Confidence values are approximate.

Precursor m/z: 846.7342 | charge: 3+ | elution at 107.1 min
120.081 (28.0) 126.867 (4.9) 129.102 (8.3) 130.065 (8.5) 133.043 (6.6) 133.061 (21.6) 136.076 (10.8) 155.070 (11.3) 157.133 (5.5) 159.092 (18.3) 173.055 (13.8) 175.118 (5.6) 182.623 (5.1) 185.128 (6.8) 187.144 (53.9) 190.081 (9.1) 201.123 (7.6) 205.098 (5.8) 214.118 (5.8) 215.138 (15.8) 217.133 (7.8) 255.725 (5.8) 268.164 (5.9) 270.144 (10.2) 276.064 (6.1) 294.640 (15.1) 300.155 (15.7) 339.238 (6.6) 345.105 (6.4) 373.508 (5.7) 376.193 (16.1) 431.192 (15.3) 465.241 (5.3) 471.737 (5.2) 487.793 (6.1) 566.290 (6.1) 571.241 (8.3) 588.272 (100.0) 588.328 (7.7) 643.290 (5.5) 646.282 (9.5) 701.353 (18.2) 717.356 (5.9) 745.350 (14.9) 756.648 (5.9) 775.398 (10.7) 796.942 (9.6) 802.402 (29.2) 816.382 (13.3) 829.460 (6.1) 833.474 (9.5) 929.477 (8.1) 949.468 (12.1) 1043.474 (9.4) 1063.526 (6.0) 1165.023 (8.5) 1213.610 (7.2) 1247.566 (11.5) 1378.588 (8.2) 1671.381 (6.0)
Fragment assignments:
immonium F	120.081
immonium C(cam)	133.043
internal-AI-CO	157.133
internal-DG	173.055
y1+	175.118
internal-AI	185.128
a2+	187.144
internal-FG	205.098
b2+	215.138
internal-C[+57.0215]D	276.064
y5++	294.640
y3+	376.193
internal-PFGE	431.192
y5-NH3+	571.241
y5+	588.272
internal-PFGESQ	646.282
y6+	701.353
y7+	802.402
y8+	949.468
Peptide: TLPFGESQVAIC[+57.0215]DGNFTIPDNSR
Certainty: 90%
Monoisotopic mass: 2537.1857 Da
Precursor mass error: -1.9 ppm
Backbone bonds with an ion: 7 of 22
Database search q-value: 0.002
Precursor neutral mass: 2537.181 Da
Cleavage: one end was not made by the enzyme

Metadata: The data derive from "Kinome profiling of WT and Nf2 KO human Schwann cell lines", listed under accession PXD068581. This one is from Homo sapiens. Sample conditions: strain: hTERT ipn02.3 2lambda Schwann cell line; material: cultured Schwann cells; genotype: NF2 knockout; clone: NF2 knockout clone 3; medium: DMEM with 10% fetal bovine serum; extract: multiplexed kinase inhibitor bead (MIB) enrichment. The sample was digested using trypsin. MS instrument: Q Exactive HF | fragmentation: HCD.